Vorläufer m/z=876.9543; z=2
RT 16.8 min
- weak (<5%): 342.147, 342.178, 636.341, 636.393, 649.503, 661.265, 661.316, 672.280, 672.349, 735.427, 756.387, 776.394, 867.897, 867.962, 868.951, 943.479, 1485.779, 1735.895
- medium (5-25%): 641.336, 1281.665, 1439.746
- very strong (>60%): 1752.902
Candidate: AIEASPTPNHVLFSNR - 90%
Modifications: none | Calculated monoisotopic mass: 1751.8955 Da | Precursor mass error: -0.8 ppm | Backbone bonds with an ion: 4 of 15 | Precursor neutral mass: 1751.894 Da | Stretches of unproven order: A1-E3, A4-S5, P6-H10, L12-R16
Fragment annotation: y5 636.341, y11 2+ 641.336, y6 735.427, y14-NH3 2+ 776.394, precursor-H2O 2+ 867.962, y11 1281.665, y13 1439.746, precursor 1752.902

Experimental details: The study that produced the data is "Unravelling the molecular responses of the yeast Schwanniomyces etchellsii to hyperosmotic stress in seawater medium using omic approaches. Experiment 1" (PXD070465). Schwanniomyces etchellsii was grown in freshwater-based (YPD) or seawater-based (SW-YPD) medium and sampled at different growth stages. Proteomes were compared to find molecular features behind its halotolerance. The peptides come from proteins digested with trypsin. Instrument = TripleTOF 6600+.